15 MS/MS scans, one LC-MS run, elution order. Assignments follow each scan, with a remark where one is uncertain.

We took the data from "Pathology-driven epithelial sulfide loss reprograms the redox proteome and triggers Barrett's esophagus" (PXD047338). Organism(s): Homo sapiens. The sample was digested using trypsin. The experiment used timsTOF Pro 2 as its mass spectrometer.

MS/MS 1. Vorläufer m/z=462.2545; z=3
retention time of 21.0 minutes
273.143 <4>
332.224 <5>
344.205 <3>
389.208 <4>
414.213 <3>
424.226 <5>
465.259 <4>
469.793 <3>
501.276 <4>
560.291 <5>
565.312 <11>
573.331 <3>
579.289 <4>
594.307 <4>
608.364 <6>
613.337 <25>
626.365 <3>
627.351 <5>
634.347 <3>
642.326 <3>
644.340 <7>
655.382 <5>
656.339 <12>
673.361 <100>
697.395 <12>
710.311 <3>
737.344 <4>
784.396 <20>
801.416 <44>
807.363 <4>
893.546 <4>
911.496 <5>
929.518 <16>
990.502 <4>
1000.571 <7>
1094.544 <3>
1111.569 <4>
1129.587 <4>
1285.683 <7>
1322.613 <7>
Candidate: VGVEAKQP(+15.99)NSAIR (70%)
Identified fragments:
273.143 <4> [none]
332.224 <5> [none]
344.205 <3> [none]
389.208 <4> [none]
414.213 <3> [none]
424.226 <5> [none]
465.259 <4> [y8^2]
469.793 <3> [none]
501.276 <4> [none]
560.291 <5> [none]
565.312 <11> [y10^2]
573.331 <3> [none]
579.289 <4> [none]
594.307 <4> [none]
608.364 <6> [none]
613.337 <25> [none]
626.365 <3> [none]
627.351 <5> [none]
634.347 <3> [y12-H2O^2]
642.326 <3> [none]
644.340 <7> [none]
655.382 <5> [none]
656.339 <12> [y6-NH3]
673.361 <100> [y6]
697.395 <12> [none]
710.311 <3> [none]
737.344 <4> [none]
784.396 <20> [y7-NH3]
801.416 <44> [y7]
807.363 <4> [none]
893.546 <4> [none]
911.496 <5> [y8-H2O]
929.518 <16> [y8]
990.502 <4> [none]
1000.571 <7> [y9]
1094.544 <3> [none]
1111.569 <4> [y10-H2O]
1129.587 <4> [y10]
1285.683 <7> [y12]
1322.613 <7> [none]

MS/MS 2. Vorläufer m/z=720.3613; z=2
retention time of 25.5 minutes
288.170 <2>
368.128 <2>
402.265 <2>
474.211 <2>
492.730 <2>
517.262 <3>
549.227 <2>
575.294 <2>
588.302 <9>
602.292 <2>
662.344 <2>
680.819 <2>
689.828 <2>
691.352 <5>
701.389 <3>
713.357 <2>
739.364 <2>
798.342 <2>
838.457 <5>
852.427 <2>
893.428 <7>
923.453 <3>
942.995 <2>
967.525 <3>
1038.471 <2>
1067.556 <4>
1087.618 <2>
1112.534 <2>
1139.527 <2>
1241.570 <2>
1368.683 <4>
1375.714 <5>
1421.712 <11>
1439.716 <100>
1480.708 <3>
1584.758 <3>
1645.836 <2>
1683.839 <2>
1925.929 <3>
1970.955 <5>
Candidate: ATAETQHIADQVR (90%)
Explained intensity: 61%
Stretches of unproven order: T2-E4, Q11-R13
Identified fragments:
288.170 <2> [none]
368.128 <2> [none]
402.265 <2> [none]
474.211 <2> [b5]
492.730 <2> [none]
517.262 <3> [y4]
549.227 <2> [none]
575.294 <2> [none]
588.302 <9> [y5]
602.292 <2> [none]
662.344 <2> [none]
680.819 <2> [none]
689.828 <2> [none]
691.352 <5> [none]
701.389 <3> [y6]
713.357 <2> [none]
739.364 <2> [none]
798.342 <2> [none]
838.457 <5> [y7]
852.427 <2> [b8]
893.428 <7> [none]
923.453 <3> [b9]
942.995 <2> [none]
967.525 <3> [none]
1038.471 <2> [b10]
1067.556 <4> [y9]
1087.618 <2> [none]
1112.534 <2> [none]
1139.527 <2> [none]
1241.570 <2> [none]
1368.683 <4> [y12]
1375.714 <5> [none]
1421.712 <11> [none]
1439.716 <100> [p]
1480.708 <3> [none]
1584.758 <3> [none]
1645.836 <2> [none]
1683.839 <2> [none]
1925.929 <3> [none]
1970.955 <5> [none]

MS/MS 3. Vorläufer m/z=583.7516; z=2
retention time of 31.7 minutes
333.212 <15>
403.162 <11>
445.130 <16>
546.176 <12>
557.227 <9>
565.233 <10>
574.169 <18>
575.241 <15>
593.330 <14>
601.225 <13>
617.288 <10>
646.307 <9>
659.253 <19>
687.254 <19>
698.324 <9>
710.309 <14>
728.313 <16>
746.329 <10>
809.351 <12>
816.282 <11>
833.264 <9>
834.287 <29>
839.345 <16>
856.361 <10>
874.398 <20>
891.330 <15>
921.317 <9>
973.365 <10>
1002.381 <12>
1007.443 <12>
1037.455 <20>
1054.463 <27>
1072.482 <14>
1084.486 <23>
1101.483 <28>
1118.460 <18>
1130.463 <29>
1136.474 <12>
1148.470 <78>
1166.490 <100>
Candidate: EYQELM(+15.99)SVK + an aluminium ion in place of three protons (+23.958 Da) (site open) (90%)
Identified fragments:
333.212 <15> [y3]
403.162 <11> [b3-H2O]
445.130 <16> [int YQE(+23.96)]
546.176 <12> [a4]
557.227 <9> [none]
565.233 <10> [none]
574.169 <18> [b4]
575.241 <15> [p-NH3^2]
593.330 <14> [y5]
601.225 <13> [none]
617.288 <10> [none]
646.307 <9> [none]
659.253 <19> [none]
687.254 <19> [b5]
698.324 <9> [none]
710.309 <14> [none]
728.313 <16> [y6-H2O]
746.329 <10> [y6]
809.351 <12> [none]
816.282 <11> [b6-H2O]
833.264 <9> [none]
834.287 <29> [b6]
839.345 <16> [none]
856.361 <10> [none]
874.398 <20> [none]
891.330 <15> [none]
921.317 <9> [b7]
973.365 <10> [none]
1002.381 <12> [b8-H2O]
1007.443 <12> [none]
1037.455 <20> [y8]
1054.463 <27> [none]
1072.482 <14> [none]
1084.486 <23> [none]
1101.483 <28> [none]
1118.460 <18> [none]
1130.463 <29> [none]
1136.474 <12> [none]
1148.470 <78> [none]
1166.490 <100> [p]

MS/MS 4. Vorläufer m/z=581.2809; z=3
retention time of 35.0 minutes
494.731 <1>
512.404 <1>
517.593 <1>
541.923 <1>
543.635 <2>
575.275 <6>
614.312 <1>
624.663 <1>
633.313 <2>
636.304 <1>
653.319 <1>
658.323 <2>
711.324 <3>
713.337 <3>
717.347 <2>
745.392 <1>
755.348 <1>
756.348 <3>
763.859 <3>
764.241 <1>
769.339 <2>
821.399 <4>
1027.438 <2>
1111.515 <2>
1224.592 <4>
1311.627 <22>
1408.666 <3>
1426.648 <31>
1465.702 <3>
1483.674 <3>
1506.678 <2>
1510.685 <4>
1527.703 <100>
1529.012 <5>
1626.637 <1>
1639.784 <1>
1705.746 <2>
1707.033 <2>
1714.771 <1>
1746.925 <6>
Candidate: unknown

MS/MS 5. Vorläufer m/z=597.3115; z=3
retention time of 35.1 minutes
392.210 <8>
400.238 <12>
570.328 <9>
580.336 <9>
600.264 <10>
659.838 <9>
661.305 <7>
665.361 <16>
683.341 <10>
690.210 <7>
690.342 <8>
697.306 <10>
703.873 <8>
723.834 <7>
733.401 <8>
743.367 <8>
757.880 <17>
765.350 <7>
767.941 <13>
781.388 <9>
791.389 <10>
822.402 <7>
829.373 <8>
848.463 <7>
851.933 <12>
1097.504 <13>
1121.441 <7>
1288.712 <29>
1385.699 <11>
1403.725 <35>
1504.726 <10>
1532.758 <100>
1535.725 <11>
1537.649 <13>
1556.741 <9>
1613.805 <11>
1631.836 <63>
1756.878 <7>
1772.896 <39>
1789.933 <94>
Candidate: no peptide assigned

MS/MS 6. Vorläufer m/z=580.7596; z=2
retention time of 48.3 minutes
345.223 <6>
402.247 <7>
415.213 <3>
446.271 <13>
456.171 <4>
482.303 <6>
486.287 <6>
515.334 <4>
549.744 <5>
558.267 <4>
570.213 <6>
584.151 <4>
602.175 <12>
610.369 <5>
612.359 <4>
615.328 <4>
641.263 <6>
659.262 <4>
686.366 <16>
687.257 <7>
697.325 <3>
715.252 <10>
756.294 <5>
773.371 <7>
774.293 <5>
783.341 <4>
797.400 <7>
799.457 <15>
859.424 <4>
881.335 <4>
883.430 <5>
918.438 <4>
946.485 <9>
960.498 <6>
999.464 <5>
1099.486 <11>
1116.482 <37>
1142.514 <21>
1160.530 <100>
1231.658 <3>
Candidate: SM(+15.99)VEDITGLR with an aluminium ion in place of three protons (+23.958 Da); the site is not settled (25%)
Identified fragments:
345.223 <6> [y3]
402.247 <7> [none]
415.213 <3> [none]
446.271 <13> [y4]
456.171 <4> [none]
482.303 <6> [none]
486.287 <6> [none]
515.334 <4> [none]
549.744 <5> [none]
558.267 <4> [none]
570.213 <6> [none]
584.151 <4> [b5-H2O]
602.175 <12> [b5]
610.369 <5> [none]
612.359 <4> [none]
615.328 <4> [none]
641.263 <6> [none]
659.262 <4> [none]
686.366 <16> [none]
687.257 <7> [a6]
697.325 <3> [none]
715.252 <10> [b6]
756.294 <5> [none]
773.371 <7> [none]
774.293 <5> [none]
783.341 <4> [none]
797.400 <7> [none]
799.457 <15> [none]
859.424 <4> [none]
881.335 <4> [none]
883.430 <5> [none]
918.438 <4> [none]
946.485 <9> [none]
960.498 <6> [none]
999.464 <5> [none]
1099.486 <11> [none]
1116.482 <37> [none]
1142.514 <21> [none]
1160.530 <100> [none]
1231.658 <3> [none]

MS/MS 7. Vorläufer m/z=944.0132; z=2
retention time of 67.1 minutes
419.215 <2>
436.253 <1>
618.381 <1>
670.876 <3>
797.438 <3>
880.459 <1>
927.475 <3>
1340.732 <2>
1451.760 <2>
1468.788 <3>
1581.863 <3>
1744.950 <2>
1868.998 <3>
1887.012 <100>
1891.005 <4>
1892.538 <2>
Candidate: AAYLQETGKPLD(-18.01)ETLKK (15%) / AAYLQET(-18.01)GKPLDETLKK (15%) / AAYLQE(-18.01)TGKPLDETLKK (10%)
The peaks do not settle the modification site.
Identified fragments for the first candidate:
419.215 <2> [none]
436.253 <1> [none]
618.381 <1> [y5]
670.876 <3> [y12^2]
797.438 <3> [none]
880.459 <1> [none]
927.475 <3> [none]
1340.732 <2> [y12]
1451.760 <2> [y13-NH3]
1468.788 <3> [y13]
1581.863 <3> [y14]
1744.950 <2> [y15]
1868.998 <3> [none]
1887.012 <100> [p]
1891.005 <4> [none]
1892.538 <2> [none]

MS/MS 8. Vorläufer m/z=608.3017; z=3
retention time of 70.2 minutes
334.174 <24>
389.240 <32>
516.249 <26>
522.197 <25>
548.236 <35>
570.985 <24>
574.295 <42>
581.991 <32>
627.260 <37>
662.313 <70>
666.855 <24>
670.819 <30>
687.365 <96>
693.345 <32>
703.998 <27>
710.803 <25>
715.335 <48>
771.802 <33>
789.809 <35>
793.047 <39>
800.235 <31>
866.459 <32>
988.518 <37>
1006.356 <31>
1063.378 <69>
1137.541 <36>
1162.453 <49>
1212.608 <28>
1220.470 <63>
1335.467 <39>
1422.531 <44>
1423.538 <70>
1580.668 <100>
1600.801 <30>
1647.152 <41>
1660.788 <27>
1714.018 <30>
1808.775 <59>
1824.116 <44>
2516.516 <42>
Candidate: KQM(+15.99)EQISQFLQAAER (35%) / EKADSSEREALMSELK (5%)
More than one sequence is compatible with the scan.
Identified fragments for the first candidate:
334.174 <24> [none]
389.240 <32> [none]
516.249 <26> [none]
522.197 <25> [none]
548.236 <35> [none]
570.985 <24> [none]
574.295 <42> [y5]
581.991 <32> [none]
627.260 <37> [none]
662.313 <70> [none]
666.855 <24> [none]
670.819 <30> [none]
687.365 <96> [y6]
693.345 <32> [none]
703.998 <27> [none]
710.803 <25> [none]
715.335 <48> [none]
771.802 <33> [none]
789.809 <35> [none]
793.047 <39> [none]
800.235 <31> [none]
866.459 <32> [none]
988.518 <37> [none]
1006.356 <31> [none]
1063.378 <69> [none]
1137.541 <36> [none]
1162.453 <49> [none]
1212.608 <28> [none]
1220.470 <63> [none]
1335.467 <39> [none]
1422.531 <44> [none]
1423.538 <70> [none]
1580.668 <100> [none]
1600.801 <30> [none]
1647.152 <41> [none]
1660.788 <27> [none]
1714.018 <30> [none]
1808.775 <59> [none]
1824.116 <44> [none]
2516.516 <42> [none]

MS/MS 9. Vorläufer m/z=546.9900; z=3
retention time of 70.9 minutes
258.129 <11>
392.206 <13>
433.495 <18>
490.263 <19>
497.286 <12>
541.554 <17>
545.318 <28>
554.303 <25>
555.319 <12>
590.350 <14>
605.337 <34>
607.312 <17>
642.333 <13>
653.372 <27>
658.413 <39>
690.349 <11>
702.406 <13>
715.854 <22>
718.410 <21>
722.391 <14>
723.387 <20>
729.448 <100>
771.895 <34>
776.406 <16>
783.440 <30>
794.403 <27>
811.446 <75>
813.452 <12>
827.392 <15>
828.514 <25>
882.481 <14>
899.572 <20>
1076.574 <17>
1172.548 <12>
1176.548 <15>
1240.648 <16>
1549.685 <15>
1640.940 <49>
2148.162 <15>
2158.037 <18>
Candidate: KRPN(+0.98)GVSAVALLVGEK (65%)
Identified fragments:
258.129 <11> [none]
392.206 <13> [none]
433.495 <18> [none]
490.263 <19> [none]
497.286 <12> [b4]
541.554 <17> [none]
545.318 <28> [none]
554.303 <25> [b5]
555.319 <12> [none]
590.350 <14> [none]
605.337 <34> [none]
607.312 <17> [none]
642.333 <13> [none]
653.372 <27> [b6]
658.413 <39> [y6]
690.349 <11> [none]
702.406 <13> [none]
715.854 <22> [none]
718.410 <21> [none]
722.391 <14> [b7-H2O]
723.387 <20> [b7-NH3]
729.448 <100> [y7]
771.895 <34> [none]
776.406 <16> [none]
783.440 <30> [none]
794.403 <27> [b8-NH3]
811.446 <75> [b8]
813.452 <12> [none]
827.392 <15> [none]
828.514 <25> [y8]
882.481 <14> [none]
899.572 <20> [y9]
1076.574 <17> [none]
1172.548 <12> [none]
1176.548 <15> [none]
1240.648 <16> [none]
1549.685 <15> [none]
1640.940 <49> [none]
2148.162 <15> [none]
2158.037 <18> [none]

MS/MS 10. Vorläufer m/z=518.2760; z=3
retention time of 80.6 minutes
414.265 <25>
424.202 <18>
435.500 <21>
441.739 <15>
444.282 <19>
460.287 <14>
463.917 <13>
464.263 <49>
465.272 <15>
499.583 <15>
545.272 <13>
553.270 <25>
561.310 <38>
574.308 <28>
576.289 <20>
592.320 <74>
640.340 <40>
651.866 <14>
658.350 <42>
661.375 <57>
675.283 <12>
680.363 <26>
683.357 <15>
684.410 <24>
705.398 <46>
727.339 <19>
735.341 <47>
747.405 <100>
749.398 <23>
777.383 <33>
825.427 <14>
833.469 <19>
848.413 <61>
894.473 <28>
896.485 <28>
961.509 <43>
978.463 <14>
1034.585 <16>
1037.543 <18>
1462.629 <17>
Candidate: LSVHDPAGALQAAFR (90%)
Explained intensity: 30%
Stretches of unproven order: L1-A7, A12-R15
Identified fragments:
414.265 <25> [none]
424.202 <18> [none]
435.500 <21> [none]
441.739 <15> [none]
444.282 <19> [none]
460.287 <14> [none]
463.917 <13> [none]
464.263 <49> [y4]
465.272 <15> [none]
499.583 <15> [none]
545.272 <13> [none]
553.270 <25> [none]
561.310 <38> [none]
574.308 <28> [none]
576.289 <20> [none]
592.320 <74> [y5]
640.340 <40> [none]
651.866 <14> [none]
658.350 <42> [none]
661.375 <57> [none]
675.283 <12> [none]
680.363 <26> [none]
683.357 <15> [none]
684.410 <24> [none]
705.398 <46> [y6]
727.339 <19> [none]
735.341 <47> [none]
747.405 <100> [none]
749.398 <23> [a8]
777.383 <33> [b8]
825.427 <14> [none]
833.469 <19> [y8]
848.413 <61> [b9]
894.473 <28> [none]
896.485 <28> [none]
961.509 <43> [b10]
978.463 <14> [none]
1034.585 <16> [none]
1037.543 <18> [none]
1462.629 <17> [none]

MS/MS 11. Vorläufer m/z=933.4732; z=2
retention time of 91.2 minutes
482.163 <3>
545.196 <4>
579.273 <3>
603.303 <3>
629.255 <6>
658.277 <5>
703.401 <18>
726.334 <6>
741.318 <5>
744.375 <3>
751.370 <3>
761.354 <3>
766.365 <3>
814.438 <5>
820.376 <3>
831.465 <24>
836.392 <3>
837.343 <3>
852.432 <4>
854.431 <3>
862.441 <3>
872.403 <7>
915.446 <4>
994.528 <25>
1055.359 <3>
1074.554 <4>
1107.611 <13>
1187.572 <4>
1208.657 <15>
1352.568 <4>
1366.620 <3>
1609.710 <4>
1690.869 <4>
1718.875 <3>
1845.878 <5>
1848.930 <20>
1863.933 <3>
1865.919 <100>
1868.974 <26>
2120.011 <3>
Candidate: FQD(-18.01)GDLTLYQSNTILR (20%) / FQDGD(-18.01)LTLYQSNTILR (20%)
The peaks do not settle the modification site.
Identified fragments for the first candidate:
482.163 <3> [none]
545.196 <4> [b5]
579.273 <3> [none]
603.303 <3> [none]
629.255 <6> [none]
658.277 <5> [b6]
703.401 <18> [y6]
726.334 <6> [none]
741.318 <5> [b7-H2O]
744.375 <3> [none]
751.370 <3> [none]
761.354 <3> [none]
766.365 <3> [none]
814.438 <5> [y7-NH3]
820.376 <3> [none]
831.465 <24> [y7]
836.392 <3> [none]
837.343 <3> [none]
852.432 <4> [none]
854.431 <3> [none]
862.441 <3> [none]
872.403 <7> [b8]
915.446 <4> [none]
994.528 <25> [y8]
1055.359 <3> [none]
1074.554 <4> [none]
1107.611 <13> [y9]
1187.572 <4> [none]
1208.657 <15> [y10]
1352.568 <4> [none]
1366.620 <3> [none]
1609.710 <4> [none]
1690.869 <4> [none]
1718.875 <3> [y15]
1845.878 <5> [none]
1848.930 <20> [none]
1863.933 <3> [none]
1865.919 <100> [p]
1868.974 <26> [none]
2120.011 <3> [none]

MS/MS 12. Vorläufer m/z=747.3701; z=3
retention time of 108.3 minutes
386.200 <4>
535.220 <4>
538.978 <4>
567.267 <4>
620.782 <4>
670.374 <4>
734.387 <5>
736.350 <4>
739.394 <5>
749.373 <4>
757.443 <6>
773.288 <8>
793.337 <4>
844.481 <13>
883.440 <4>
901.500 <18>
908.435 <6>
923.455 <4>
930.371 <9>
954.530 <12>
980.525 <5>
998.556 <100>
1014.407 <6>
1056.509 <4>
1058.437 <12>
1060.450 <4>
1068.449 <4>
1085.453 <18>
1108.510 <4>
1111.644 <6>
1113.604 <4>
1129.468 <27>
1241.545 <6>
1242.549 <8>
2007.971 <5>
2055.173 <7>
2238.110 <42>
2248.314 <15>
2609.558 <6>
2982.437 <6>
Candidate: STAEGEAFIQALPGSGTTPLLR and an aluminium ion in place of three protons (+23.958 Da), position not fixed by the fragments (40%)
Identified fragments:
386.200 <4> [none]
535.220 <4> [none]
538.978 <4> [none]
567.267 <4> [none]
620.782 <4> [none]
670.374 <4> [none]
734.387 <5> [none]
736.350 <4> [none]
739.394 <5> [none]
749.373 <4> [none]
757.443 <6> [y7]
773.288 <8> [none]
793.337 <4> [none]
844.481 <13> [y8]
883.440 <4> [none]
901.500 <18> [y9]
908.435 <6> [none]
923.455 <4> [none]
930.371 <9> [b9]
954.530 <12> [none]
980.525 <5> [none]
998.556 <100> [y10]
1014.407 <6> [none]
1056.509 <4> [none]
1058.437 <12> [b10]
1060.450 <4> [none]
1068.449 <4> [none]
1085.453 <18> [none]
1108.510 <4> [none]
1111.644 <6> [y11]
1113.604 <4> [none]
1129.468 <27> [b11]
1241.545 <6> [none]
1242.549 <8> [b12]
2007.971 <5> [none]
2055.173 <7> [none]
2238.110 <42> [none]
2248.314 <15> [none]
2609.558 <6> [none]
2982.437 <6> [none]

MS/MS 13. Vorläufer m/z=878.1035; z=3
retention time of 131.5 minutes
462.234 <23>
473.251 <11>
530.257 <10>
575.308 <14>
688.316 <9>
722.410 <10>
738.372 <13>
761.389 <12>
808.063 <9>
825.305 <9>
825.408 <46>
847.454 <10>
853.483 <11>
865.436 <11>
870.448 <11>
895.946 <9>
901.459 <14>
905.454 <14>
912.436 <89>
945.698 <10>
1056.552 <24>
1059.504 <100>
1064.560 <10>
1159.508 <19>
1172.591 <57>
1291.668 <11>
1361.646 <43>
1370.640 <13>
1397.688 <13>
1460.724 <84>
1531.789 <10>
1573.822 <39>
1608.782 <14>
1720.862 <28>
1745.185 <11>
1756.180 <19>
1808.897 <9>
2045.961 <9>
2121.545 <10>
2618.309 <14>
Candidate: GQFQGRPVSVW(+3.99)DVLFSSYLSEAR (40%)
Identified fragments:
462.234 <23> [y4]
473.251 <11> [none]
530.257 <10> [y9^2]
575.308 <14> [y5]
688.316 <9> [none]
722.410 <10> [none]
738.372 <13> [y6]
761.389 <12> [none]
808.063 <9> [none]
825.305 <9> [none]
825.408 <46> [y7]
847.454 <10> [none]
853.483 <11> [none]
865.436 <11> [none]
870.448 <11> [b8]
895.946 <9> [b16-NH3^2]
901.459 <14> [none]
905.454 <14> [none]
912.436 <89> [y8]
945.698 <10> [none]
1056.552 <24> [b10]
1059.504 <100> [y9]
1064.560 <10> [none]
1159.508 <19> [none]
1172.591 <57> [y10]
1291.668 <11> [none]
1361.646 <43> [b12]
1370.640 <13> [none]
1397.688 <13> [none]
1460.724 <84> [b13]
1531.789 <10> [none]
1573.822 <39> [b14]
1608.782 <14> [none]
1720.862 <28> [b15]
1745.185 <11> [none]
1756.180 <19> [none]
1808.897 <9> [none]
2045.961 <9> [none]
2121.545 <10> [none]
2618.309 <14> [none]

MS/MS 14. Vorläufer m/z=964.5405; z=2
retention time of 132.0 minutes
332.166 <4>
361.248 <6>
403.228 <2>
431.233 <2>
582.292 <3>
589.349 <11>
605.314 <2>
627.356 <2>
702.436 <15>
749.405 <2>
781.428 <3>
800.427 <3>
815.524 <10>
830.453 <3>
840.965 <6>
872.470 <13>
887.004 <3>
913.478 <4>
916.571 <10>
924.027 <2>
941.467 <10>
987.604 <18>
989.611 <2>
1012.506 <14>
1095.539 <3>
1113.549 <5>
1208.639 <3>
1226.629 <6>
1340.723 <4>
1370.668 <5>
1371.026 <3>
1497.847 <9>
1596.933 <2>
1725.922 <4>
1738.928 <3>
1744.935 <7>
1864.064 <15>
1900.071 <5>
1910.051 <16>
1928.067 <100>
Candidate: AIM(+15.99)VKGVDE(-18.01)ATIIDILTK (75%) / AIM(+15.99)VKGVD(-18.01)EATIIDILTK (15%)
The peaks do not settle the modification site.
Identified fragments for the first candidate:
332.166 <4> [b3]
361.248 <6> [y3]
403.228 <2> [none]
431.233 <2> [b4]
582.292 <3> [none]
589.349 <11> [y5]
605.314 <2> [b12-NH3^2]
627.356 <2> [none]
702.436 <15> [y6]
749.405 <2> [none]
781.428 <3> [none]
800.427 <3> [none]
815.524 <10> [y7]
830.453 <3> [b8]
840.965 <6> [b16^2]
872.470 <13> [y16^2]
887.004 <3> [none]
913.478 <4> [a9]
916.571 <10> [y8]
924.027 <2> [none]
941.467 <10> [b9]
987.604 <18> [y9]
989.611 <2> [none]
1012.506 <14> [b10]
1095.539 <3> [b11-H2O]
1113.549 <5> [b11]
1208.639 <3> [b12-H2O]
1226.629 <6> [b12]
1340.723 <4> [none]
1370.668 <5> [none]
1371.026 <3> [none]
1497.847 <9> [y14]
1596.933 <2> [y15]
1725.922 <4> [y16-H2O]
1738.928 <3> [none]
1744.935 <7> [none]
1864.064 <15> [none]
1900.071 <5> [none]
1910.051 <16> [none]
1928.067 <100> [p]

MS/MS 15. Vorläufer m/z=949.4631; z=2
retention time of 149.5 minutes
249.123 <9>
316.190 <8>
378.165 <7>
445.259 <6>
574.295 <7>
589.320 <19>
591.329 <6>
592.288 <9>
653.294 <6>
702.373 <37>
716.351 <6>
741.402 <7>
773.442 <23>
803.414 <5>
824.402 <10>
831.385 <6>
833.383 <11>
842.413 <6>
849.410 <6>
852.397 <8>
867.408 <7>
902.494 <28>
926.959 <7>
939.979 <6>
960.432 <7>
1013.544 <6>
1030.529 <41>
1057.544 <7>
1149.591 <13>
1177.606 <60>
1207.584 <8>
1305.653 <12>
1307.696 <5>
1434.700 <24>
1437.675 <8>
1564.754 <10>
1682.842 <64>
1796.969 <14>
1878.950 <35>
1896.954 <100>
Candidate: TITFEQFQEALEELAK picked at isotope +1 (90%)
Explained intensity: 69%
Stretches of unproven order: T1-I2, A10-L11, E13-K16
Identified fragments:
249.123 <9> [int TF]
316.190 <8> [b3]
378.165 <7> [int TFE]
445.259 <6> [none]
574.295 <7> [b5-H2O]
589.320 <19> [y5]
591.329 <6> [none]
592.288 <9> [b5]
653.294 <6> [none]
702.373 <37> [none]
716.351 <6> [none]
741.402 <7> [none]
773.442 <23> [y7]
803.414 <5> [none]
824.402 <10> [none]
831.385 <6> [none]
833.383 <11> [y14-NH3^2]
842.413 <6> [none]
849.410 <6> [b7-H2O]
852.397 <8> [none]
867.408 <7> [b7]
902.494 <28> [y8]
926.959 <7> [none]
939.979 <6> [p-H2O^2]
960.432 <7> [none]
1013.544 <6> [none]
1030.529 <41> [y9]
1057.544 <7> [none]
1149.591 <13> [none]
1177.606 <60> [y10]
1207.584 <8> [none]
1305.653 <12> [y11]
1307.696 <5> [none]
1434.700 <24> [y12]
1437.675 <8> [b12]
1564.754 <10> [y13-NH3]
1682.842 <64> [y14]
1796.969 <14> [none]
1878.950 <35> [none]
1896.954 <100> [p]